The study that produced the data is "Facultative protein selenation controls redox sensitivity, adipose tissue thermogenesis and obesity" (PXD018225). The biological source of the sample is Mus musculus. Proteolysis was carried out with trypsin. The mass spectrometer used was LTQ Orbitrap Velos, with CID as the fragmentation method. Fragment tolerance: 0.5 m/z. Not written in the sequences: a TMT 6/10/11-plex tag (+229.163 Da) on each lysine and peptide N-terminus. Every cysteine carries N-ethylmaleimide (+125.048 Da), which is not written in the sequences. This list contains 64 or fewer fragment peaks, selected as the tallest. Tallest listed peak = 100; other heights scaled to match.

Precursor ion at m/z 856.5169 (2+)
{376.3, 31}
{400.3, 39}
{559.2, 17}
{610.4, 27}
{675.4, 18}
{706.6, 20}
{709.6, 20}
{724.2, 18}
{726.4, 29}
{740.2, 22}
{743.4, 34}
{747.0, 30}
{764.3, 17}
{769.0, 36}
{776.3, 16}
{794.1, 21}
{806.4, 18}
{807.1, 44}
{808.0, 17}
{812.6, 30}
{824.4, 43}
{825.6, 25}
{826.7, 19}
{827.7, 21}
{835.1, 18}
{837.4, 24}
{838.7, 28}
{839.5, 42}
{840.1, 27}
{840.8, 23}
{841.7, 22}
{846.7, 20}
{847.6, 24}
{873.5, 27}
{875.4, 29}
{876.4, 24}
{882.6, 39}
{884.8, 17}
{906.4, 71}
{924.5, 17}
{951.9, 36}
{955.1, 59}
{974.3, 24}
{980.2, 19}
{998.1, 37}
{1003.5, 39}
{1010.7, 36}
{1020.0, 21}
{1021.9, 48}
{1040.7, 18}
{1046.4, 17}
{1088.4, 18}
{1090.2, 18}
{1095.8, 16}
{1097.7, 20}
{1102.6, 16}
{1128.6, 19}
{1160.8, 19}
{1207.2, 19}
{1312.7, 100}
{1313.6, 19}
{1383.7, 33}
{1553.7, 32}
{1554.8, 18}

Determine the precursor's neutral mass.
Taking the proton mass 1.00728 off the m/z and then multiplying by 2 gives 1711.019 Da.

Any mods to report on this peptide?
Negative.

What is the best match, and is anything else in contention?
VAPLVQSLCAK
Probability correct: 0.99

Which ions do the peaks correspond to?
376.3 y1; 400.3 b2; 610.4 b4; 675.4 y3; 709.6 b5; 837.4 b6; 847.6 precursor-18^2; 875.4 y5; 924.5 b7; 1003.5 y6; 1102.6 y7; 1312.7 y9; 1313.6 y9 isotope; 1383.7 y10

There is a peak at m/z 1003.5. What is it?
The peak at m/z 1003.5 belongs to y6, i.e. the last 6 residues (QSLCAK), charge 1+.